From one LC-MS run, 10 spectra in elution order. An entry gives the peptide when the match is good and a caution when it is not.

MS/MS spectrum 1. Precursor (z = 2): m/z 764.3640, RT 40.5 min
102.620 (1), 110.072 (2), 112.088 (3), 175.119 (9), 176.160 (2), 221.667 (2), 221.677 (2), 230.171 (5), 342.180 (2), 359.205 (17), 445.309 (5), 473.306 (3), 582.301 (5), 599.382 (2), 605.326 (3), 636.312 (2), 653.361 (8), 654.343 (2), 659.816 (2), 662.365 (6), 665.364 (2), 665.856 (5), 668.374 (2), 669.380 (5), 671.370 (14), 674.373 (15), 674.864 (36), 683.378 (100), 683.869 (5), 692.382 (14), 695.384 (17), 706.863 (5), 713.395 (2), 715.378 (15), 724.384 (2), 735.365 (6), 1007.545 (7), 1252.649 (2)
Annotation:
mz,ion
175.119,y1 +R
359.205,y3 +PS
473.306,b2 +[TMT6plex]-SR
735.365,b4 +M[Oxidation]D
342.180,y3-NH3
582.301,y6-H3PO4
695.384,y7-H3PO4
671.370,b4-CH4SO
445.309,a2
715.378,parent-H3PO4²⁺
112.088,immonium R-NH3
230.171,cleaved tag
Plausible peptides:
1. [TMT6plex]-SRM[Oxidation]DLPGS[Phospho]PSR (confidence 99%)
Modified residues: a TMT 6/10/11-plex tag on the N-terminus, oxidation on M3 and phosphorylation on S8; Formula: C56[13C]4H104N18[15N]O23PS; Monoisotopic mass: 1526.7115 Da; Matched intensity: 30%; Backbone bonds with an ion: 4 of 10

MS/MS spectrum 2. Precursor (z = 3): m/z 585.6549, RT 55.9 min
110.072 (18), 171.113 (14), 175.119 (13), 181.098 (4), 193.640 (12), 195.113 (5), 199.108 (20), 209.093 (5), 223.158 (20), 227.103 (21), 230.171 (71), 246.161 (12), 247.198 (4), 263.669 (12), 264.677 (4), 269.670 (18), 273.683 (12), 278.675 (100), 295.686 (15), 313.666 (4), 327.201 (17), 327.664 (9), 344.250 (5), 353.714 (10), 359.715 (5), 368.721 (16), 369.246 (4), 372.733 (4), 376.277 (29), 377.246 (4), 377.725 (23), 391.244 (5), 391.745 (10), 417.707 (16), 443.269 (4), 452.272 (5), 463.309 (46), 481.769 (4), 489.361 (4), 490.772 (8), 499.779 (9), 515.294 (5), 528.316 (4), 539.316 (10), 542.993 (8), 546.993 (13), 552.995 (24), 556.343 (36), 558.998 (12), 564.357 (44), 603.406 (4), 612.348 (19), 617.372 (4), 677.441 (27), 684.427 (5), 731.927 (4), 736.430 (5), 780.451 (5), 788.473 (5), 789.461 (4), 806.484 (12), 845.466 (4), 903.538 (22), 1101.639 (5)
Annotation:
mz,ion
376.277,y1 +K[TMT6plex]
463.309,y2 +S
564.357,y3 +T
677.441,y4 +L
806.484,y5 +E
903.538,y6 +P
452.272,y6²⁺
1101.639,y8 +PT
193.640,b1²⁺ +[TMT6plex]-R
327.664,b3²⁺ +ST[Phospho]
788.473,y5-H2O
789.461,y5-NH3
443.269,y6-H2O²⁺
556.343,b3-H3PO4
278.675,b3-H3PO4²⁺
327.201,b4-H3PO4²⁺
377.725,b5-H3PO4²⁺
417.707,b5-H2O²⁺
490.772,b7-H3PO4²⁺
552.995,parent-H3PO4³⁺
171.113,int. PT-CO
181.098,int. PT-H2O
199.108,int. PT
209.093,int. PE-H2O
227.103,int. PE
230.171,cleaved tag
Plausible peptides:
1. [TMT6plex]-RST[Phospho]PTPELTSK[TMT6plex] (confidence 90%)
2. [TMT6plex]-RS[Phospho]TPTPELTSK[TMT6plex] (confidence 10%)
Modified residues: a TMT 6/10/11-plex tag on the N-terminus, phosphorylation on T3 and a TMT 6/10/11-plex tag on K11; Formula: C67[13C]8H130N17[15N]2O26P; Monoisotopic mass: 1753.9381 Da; Matched intensity: 65%; Backbone bonds with an ion: 8 of 10

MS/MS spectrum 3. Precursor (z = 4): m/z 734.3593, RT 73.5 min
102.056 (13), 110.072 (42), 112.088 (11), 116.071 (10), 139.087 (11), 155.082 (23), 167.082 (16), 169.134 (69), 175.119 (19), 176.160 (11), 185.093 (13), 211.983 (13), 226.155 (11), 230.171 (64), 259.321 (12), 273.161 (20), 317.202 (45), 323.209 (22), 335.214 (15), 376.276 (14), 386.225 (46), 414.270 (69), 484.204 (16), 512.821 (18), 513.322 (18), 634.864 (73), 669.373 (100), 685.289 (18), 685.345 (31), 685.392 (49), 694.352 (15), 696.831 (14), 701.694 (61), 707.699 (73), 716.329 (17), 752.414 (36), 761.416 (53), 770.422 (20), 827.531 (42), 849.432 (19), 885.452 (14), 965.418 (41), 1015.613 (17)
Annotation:
mz,ion
175.119,y1 +R
827.531,y5
414.270,y5²⁺
634.864,y9²⁺
317.202,b1 +[TMT6plex]-S
484.204,b2 +S[Phospho]
965.418,b7
669.373,y10-H3PO4²⁺
761.416,y12-H3PO4²⁺
386.225,b2-H3PO4
752.414,b6-H3PO4
155.082,int. PG
167.082,int. PS-H2O
185.093,int. PS
102.056,immonium E
112.088,immonium R-NH3
230.171,cleaved tag
Plausible peptides:
1. [TMT6plex]-SS[Phospho]PPATDPGPVPSS[Phospho]PSQEPPTK[TMT6plex]R (confidence 80%)

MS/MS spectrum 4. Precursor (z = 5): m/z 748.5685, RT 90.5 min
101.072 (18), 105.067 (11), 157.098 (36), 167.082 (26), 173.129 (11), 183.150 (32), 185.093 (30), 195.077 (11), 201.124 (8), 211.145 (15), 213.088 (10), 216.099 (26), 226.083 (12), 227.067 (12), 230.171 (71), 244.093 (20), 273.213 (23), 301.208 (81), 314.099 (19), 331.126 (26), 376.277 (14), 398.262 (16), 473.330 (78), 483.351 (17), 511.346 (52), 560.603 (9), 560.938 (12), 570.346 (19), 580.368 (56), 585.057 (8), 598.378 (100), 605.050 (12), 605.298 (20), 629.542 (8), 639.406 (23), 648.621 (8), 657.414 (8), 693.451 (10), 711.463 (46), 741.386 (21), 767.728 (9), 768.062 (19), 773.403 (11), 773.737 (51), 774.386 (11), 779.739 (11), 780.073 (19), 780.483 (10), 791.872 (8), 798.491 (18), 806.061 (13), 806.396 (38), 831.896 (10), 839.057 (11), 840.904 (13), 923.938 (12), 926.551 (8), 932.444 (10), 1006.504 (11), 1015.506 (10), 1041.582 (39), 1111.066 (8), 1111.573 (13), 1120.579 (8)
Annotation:
mz,ion
376.277,y1 +K[TMT6plex]
473.330,y2 +P
657.414,y4 +PS
301.208,b1 +[TMT6plex]-A
398.262,b2 +P
511.346,b3 +I
598.378,b4 +S
711.463,b5 +L
798.491,b6 +S
926.551,b7 +Q
1041.582,b8 +D
639.406,y4-H2O
580.368,b4-H2O
693.451,b5-H2O
780.483,b6-H2O
273.213,a1
483.351,a3
157.098,int. PS-CO
167.082,int. PS-H2O
173.129,int. IS-CO
183.150,int. PI-CO
185.093,int. PS
201.124,int. IS
211.145,int. PI
213.088,int. DP
216.099,int. SQ
244.093,int. QD
331.126,int. SQD
101.072,immonium Q
230.171,cleaved tag
Plausible peptides:
1. [TMT6plex]-APISLSQDPS[Phospho]PPLNGSTTSC[Carbamidomethyl]GPDRRT[Phospho]PSPK[TMT6plex] (confidence 20%)
2. [TMT6plex]-APISLSQDPS[Phospho]PPLNGSTTSC[Carbamidomethyl]GPDRRTPS[Phospho]PK[TMT6plex] (confidence 20%)
3. [TMT6plex]-APISLSQDPSPPLNGSTTS[Phospho]C[Carbamidomethyl]GPDRRT[Phospho]PSPK[TMT6plex] (confidence 5%)
4. [TMT6plex]-APISLSQDPSPPLNGSTTS[Phospho]C[Carbamidomethyl]GPDRRTPS[Phospho]PK[TMT6plex] (confidence 5%)

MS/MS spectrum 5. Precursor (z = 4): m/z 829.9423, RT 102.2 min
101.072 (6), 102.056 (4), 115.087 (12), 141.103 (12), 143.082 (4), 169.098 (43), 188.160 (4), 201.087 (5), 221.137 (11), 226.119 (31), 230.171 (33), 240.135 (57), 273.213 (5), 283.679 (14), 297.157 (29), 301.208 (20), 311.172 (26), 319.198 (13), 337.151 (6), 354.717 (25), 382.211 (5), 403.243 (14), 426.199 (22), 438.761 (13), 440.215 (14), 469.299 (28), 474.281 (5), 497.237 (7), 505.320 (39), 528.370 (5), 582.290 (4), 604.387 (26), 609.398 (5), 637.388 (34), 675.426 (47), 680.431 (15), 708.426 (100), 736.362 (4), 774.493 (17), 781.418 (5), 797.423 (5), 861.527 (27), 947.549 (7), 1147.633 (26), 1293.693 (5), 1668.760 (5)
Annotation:
mz,ion
505.320,y2 +K[TMT6plex]E
604.387,y3 +V
675.426,y4 +A
774.493,y5 +V
861.527,y6 +S
301.208,b1 +[TMT6plex]-A
469.299,b3 +PA
637.388,b5 +PA
708.426,b6 +A
947.549,b9 +PAA
1147.633,b11 +AE
273.213,a1
680.431,a6
115.087,int. AA-CO
141.103,int. PA-CO
143.082,int. AA
169.098,int. PA
201.087,int. AE
226.119,int. PQ
240.135,int. APA
297.157,int. PQA
311.172,int. APAA
382.211,int. PAAAA
426.199,int. AEPQ
440.215,int. PAAAE
497.237,int. PQAEA
528.370,int. AVK[TMT6plex]
101.072,immonium Q
102.056,immonium E
230.171,cleaved tag
Plausible peptides:
1. [TMT6plex]-APAPAAPAAAEPQAEAPAAAASSEQSVAVK[TMT6plex]E (confidence 90%)
Modified residues: a TMT 6/10/11-plex tag on the N-terminus and a TMT 6/10/11-plex tag on K30; Formula: C138[13C]8H236N36[15N]2O49; Monoisotopic mass: 3315.7352 Da; Matched intensity: 84%; Backbone bonds with an ion: 11 of 30

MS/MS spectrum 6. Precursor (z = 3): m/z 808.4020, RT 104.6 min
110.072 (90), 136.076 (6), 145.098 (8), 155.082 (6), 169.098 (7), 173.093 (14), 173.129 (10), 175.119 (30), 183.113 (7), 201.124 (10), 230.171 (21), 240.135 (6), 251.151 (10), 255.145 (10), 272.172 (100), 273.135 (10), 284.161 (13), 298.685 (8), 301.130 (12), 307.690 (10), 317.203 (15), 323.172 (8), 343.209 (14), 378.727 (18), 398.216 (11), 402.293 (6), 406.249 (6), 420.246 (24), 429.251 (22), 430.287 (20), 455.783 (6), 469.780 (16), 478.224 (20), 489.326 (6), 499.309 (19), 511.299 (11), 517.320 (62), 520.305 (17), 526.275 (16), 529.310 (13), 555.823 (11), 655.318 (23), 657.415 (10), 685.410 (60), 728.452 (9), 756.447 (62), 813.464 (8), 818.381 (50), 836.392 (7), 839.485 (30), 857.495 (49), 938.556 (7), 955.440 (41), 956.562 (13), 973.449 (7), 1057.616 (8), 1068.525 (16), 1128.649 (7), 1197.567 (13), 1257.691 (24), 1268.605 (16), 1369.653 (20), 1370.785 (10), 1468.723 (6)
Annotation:
mz,ion
175.119,y1 +R
272.172,y2 +P
317.203,b1 +[TMT6plex]-S
430.287,b2 +L
517.320,b3 +S
685.410,b5 +PA
756.447,b6 +A
857.495,b7 +T
956.562,b8 +V
1057.616,b9 +T
1128.649,b10 +A
1257.691,b11 +E
1370.785,b12 +L
255.145,y2-NH3
398.216,y4-H3PO4
526.275,y5-H3PO4
655.318,y6-H3PO4
818.381,y7-H3PO4
955.440,y8-H3PO4
478.224,y8-H3PO4²⁺
1068.525,y9-H3PO4
1197.567,y10-H3PO4
1268.605,y11-H3PO4
1369.653,y12-H3PO4
1468.723,y13-H3PO4
499.309,b3-H2O
839.485,b7-H2O
938.556,b8-H2O
402.293,a2
489.326,a3
657.415,a5
728.452,a6
145.098,int. AT-CO
155.082,int. AT-H2O
169.098,int. PA
173.093,int. AT
173.129,int. LS-CO
183.113,int. LS-H2O
201.124,int. LS
240.135,int. PAA
251.151,int. LH
273.135,int. HY-CO
301.130,int. HY
110.072,immonium H
136.076,immonium Y
230.171,cleaved tag
Plausible peptides:
1. [TMT6plex]-SLSPAATVTAELHYEQGS[Phospho]PR (confidence 99%)
Modified residues: a TMT 6/10/11-plex tag on the N-terminus and phosphorylation on S18; Formula: C99[13C]4H165N27[15N]O37P; Monoisotopic mass: 2422.1733 Da; Matched intensity: 82%; Backbone bonds with an ion: 13 of 19

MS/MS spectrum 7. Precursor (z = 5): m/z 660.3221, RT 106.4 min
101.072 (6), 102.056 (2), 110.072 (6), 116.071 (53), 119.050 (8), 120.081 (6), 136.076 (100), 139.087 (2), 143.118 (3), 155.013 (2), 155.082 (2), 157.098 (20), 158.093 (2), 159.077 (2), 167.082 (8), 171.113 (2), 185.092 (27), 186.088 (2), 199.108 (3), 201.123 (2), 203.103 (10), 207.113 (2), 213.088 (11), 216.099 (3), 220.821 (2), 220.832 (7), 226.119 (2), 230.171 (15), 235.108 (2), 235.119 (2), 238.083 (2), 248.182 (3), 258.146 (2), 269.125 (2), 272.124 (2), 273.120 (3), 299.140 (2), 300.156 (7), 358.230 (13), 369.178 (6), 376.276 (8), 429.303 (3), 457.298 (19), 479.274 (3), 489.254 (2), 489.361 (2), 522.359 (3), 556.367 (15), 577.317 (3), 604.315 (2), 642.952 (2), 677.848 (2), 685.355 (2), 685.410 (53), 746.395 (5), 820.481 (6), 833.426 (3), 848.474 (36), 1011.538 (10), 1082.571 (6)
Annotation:
mz,ion
116.071,y1 +P
203.103,y2 +S
300.156,y3 +P
358.230,b1 +[TMT6plex]-Q
457.298,b2 +V
556.367,b3 +V
685.410,b4 +E
848.474,b5 +Y
1011.538,b6 +Y
1082.571,b7 +A
185.092,y2-H2O
369.178,y4-H2O
429.303,a2
820.481,a5
143.118,int. GI-CO
155.082,int. PG
158.093,int. QG-CO
159.077,int. AS
171.113,int. GI
186.088,int. QG
199.108,int. TP
207.113,int. YA-CO
216.099,int. SQ
226.119,int. PGA
235.108,int. YA
272.124,int. SPS
273.120,int. SQG
479.274,int. PGAPR
101.072,immonium Q
102.056,immonium E
136.076,immonium Y
230.171,cleaved tag
Plausible peptides:
1. [TMT6plex]-QVVEYYASQGIS[Phospho]PGAPRPSTPAM[Oxidation]TPSPSP (confidence 35%)
2. [TMT6plex]-QVVEYYASQGISPGAPRPST[Phospho]PAM[Oxidation]TPSPSP (confidence 20%)
3. [TMT6plex]-QVVEYYASQGISPGAPRPSTPAM[Oxidation]T[Phospho]PSPSP (confidence 15%)
4. [TMT6plex]-QVVEYYASQGISPGAPRPSTPAM[Oxidation]TPS[Phospho]PSP (confidence 10%)

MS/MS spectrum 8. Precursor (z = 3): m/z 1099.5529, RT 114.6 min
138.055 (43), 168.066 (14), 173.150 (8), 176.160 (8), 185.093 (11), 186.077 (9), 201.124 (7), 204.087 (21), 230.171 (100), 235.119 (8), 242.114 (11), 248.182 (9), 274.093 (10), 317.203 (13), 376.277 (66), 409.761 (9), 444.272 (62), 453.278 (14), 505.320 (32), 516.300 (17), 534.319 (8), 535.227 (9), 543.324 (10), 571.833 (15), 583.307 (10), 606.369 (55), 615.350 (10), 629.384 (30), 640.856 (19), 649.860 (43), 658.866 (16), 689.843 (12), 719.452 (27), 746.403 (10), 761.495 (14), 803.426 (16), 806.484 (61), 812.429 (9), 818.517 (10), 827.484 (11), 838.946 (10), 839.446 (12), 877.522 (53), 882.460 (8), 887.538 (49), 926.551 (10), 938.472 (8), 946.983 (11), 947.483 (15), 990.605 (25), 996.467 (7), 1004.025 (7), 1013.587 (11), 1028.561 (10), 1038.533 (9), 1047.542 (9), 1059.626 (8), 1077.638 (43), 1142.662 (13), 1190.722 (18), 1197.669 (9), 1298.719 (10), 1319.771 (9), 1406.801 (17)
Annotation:
mz,ion
376.277,y1 +K[TMT6plex]
505.320,y2 +E
606.369,y3 +T
719.452,y4 +L
806.484,y5 +S
877.522,y6 +A
990.605,y7 +L
1077.638,y8 +S
1190.722,y9 +L
1319.771,y10 +E
1406.801,y11 +S
317.203,b1 +[TMT6plex]-S
761.495,b3 +SK[TMT6plex]
818.517,b4 +G
409.761,b4²⁺
1059.626,y8-H2O
887.538,b5-H3PO4
444.272,b5-H3PO4²⁺
543.324,b7-H3PO4²⁺
583.307,b7-H2O²⁺
1142.662,b8-H3PO4
571.833,b8-H3PO4²⁺
615.350,b9-H3PO4²⁺
201.124,int. LS
230.171,cleaved tag
Plausible peptides:
1. [TMT6plex]-SSK[TMT6plex]GS[Phospho]PTGSS[Phospho]PNNASELSLASLTEK[TMT6plex] (confidence 75%)
2. [TMT6plex]-SSK[TMT6plex]GS[Phospho]PTGSSPNNAS[Phospho]ELSLASLTEK[TMT6plex] (confidence 20%)

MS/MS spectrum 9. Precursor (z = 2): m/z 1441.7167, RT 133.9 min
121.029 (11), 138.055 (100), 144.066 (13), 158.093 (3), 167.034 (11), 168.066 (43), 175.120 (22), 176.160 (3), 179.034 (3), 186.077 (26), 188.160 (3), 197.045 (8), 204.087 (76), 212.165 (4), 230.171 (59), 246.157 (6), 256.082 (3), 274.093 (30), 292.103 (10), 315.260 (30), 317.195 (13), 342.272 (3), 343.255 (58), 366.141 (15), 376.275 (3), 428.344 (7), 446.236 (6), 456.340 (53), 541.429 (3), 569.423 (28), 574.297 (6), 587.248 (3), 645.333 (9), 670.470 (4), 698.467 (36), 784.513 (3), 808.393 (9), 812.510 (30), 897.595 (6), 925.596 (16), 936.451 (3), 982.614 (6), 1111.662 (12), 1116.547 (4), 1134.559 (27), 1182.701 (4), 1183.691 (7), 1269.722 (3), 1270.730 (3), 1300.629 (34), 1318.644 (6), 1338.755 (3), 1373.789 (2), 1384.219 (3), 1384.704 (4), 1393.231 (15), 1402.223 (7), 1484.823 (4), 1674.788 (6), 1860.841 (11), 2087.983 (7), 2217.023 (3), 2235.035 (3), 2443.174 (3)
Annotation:
mz,ion
175.120,y1 +R
246.157,y2 +A
317.195,y3 +A
446.236,y4 +E
574.297,y5 +Q
645.333,y6 +A
808.393,y7 +Y
936.451,y8 +Q
1134.559,y10 +PT
343.255,b1 +[TMT6plex]-I
456.340,b2 +L
569.423,b3 +L
698.467,b4 +E
812.510,b5 +N
925.596,b6 +L
982.614,b7 +G
1111.662,b8 +E
1182.701,b9 +A
1269.722,b10 +S
1484.823,b12 +SQ
158.093,y1-NH3
1116.547,y10-H2O
1300.629,y12-H3PO4
1338.755,b11-H2O
315.260,a1
428.344,a2
541.429,a3
670.470,a4
784.513,a5
897.595,a6
230.171,cleaved tag
1270.730,b10 13C
Plausible peptides:
1. [TMT6plex]-ILLENLGEASSQPS[Phospho]PTQYAQEAAR (confidence 90%)
2. [TMT6plex]-ILLENLGEASS[Phospho]QPSPTQYAQEAAR (confidence 5%)
Modified residues: a TMT 6/10/11-plex tag on the N-terminus and phosphorylation on S14; Formula: C118[13C]4H198N32[15N]O45P; Monoisotopic mass: 2881.4062 Da; Matched intensity: 53%; Backbone bonds with an ion: 20 of 23

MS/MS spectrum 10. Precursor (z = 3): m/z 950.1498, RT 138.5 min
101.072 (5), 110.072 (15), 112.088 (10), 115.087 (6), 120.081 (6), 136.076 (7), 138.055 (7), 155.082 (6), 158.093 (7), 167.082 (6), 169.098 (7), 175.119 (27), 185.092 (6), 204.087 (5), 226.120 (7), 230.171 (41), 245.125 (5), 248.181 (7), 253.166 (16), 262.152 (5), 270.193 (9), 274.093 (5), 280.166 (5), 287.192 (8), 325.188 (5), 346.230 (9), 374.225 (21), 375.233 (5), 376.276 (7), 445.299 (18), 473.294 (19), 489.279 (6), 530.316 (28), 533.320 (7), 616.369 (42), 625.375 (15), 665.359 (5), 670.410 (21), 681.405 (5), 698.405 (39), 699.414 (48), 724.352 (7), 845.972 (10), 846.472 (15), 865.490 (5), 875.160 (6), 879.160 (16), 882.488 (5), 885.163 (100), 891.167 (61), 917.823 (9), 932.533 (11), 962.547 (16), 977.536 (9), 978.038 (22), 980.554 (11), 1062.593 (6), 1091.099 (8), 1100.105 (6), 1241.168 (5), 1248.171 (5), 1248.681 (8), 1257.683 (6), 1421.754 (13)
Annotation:
mz,ion
175.119,y1 +R
262.152,y2 +S
375.233,y3 +L
489.279,y4 +N
699.414,y6 +PI
665.359,y11²⁺
287.192,b1 +[TMT6plex]-G
374.225,b2 +S
473.294,b3 +V
530.316,b4 +G
698.405,b6 +PA
882.488,b8 +PS
158.093,y1-NH3
245.125,y2-NH3
681.405,y6-H2O
865.490,y8-H3PO4
962.547,y9-H3PO4
616.369,y11-H3PO4²⁺
1421.754,b13-H3PO4
845.972,b15-H3PO4²⁺
346.230,a2
445.299,a3
670.410,a6
226.120,int. GPA
325.188,int. PIN
112.088,immonium R-NH3
230.171,cleaved tag
846.472,b15-H3PO4²⁺ 13C
Plausible peptides:
1. [TMT6plex]-GSVGPAPSLS[Phospho]ELDLRPPS[Phospho]PINLSR (confidence 85%)
2. [TMT6plex]-GSVGPAPS[Phospho]LSELDLRPPS[Phospho]PINLSR (confidence 10%)
Modified residues: a TMT 6/10/11-plex tag on the N-terminus, phosphorylation on S10 and phosphorylation on S18; Formula: C115[13C]4H201N32[15N]O43P2; Monoisotopic mass: 2847.4136 Da; Matched intensity: 50%; Backbone bonds with an ion: 12 of 23

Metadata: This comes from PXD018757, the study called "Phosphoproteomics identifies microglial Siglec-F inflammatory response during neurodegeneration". Species sampled: Mus musculus. The sample: method: TMT labelled, phosphopeptide enrichment, LC-MS/MS. Proteins were cut into peptides with trypsin. Fragmentation technique: HCD.